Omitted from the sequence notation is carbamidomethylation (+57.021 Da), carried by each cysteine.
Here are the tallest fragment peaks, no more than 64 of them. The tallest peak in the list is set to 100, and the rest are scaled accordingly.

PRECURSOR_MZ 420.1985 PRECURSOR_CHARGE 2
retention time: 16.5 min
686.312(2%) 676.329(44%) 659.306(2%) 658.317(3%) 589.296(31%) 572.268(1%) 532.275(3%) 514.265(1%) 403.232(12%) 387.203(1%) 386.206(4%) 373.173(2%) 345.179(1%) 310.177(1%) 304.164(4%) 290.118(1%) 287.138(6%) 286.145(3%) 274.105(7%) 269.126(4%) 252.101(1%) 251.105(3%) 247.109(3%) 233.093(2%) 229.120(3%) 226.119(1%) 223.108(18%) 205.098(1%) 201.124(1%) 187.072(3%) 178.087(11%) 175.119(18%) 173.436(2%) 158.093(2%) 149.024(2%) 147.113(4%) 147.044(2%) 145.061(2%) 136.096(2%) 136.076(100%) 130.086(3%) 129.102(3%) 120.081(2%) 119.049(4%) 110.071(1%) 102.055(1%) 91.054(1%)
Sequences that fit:
  YSGEVER (99%)
Modifications: none
Elemental formula: C35H54N10O14
Mass error: +0.4 ppm
Explained intensity: 84%
Precursor neutral mass: 838.382 Da
Fragment assignments: 102.055 -> imm(E), 136.076 -> imm(Y), 145.061 -> SG internal, 158.093 -> y1-NH3+, 175.119 -> y1+, 187.072 -> GE internal, 201.124 -> EV-CO internal, 223.108 -> a2+, 229.120 -> EV internal, 233.093 -> b2-H2O+, 251.105 -> b2+, 274.105 -> SGE internal, 286.145 -> y5-H2O++, 287.138 -> y2-NH3+, 290.118 -> b3-H2O+, 304.164 -> y2+, 373.173 -> SGEV internal, 386.206 -> y3-NH3+, 403.232 -> y3+, 514.265 -> y4-H2O+, 532.275 -> y4+, 572.268 -> y5-NH3+, 589.296 -> y5+, 658.317 -> y6-H2O+, 659.306 -> y6-NH3+, 676.329 -> y6+

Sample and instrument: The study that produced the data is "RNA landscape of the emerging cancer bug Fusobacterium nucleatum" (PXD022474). Sample organism: Fusobacterium nucleatum subsp. nucleatum ATCC 23726. Sample details: strain: ATCC 23726. Digestion enzyme: trypsin. Setup: Orbitrap Fusion, HCD.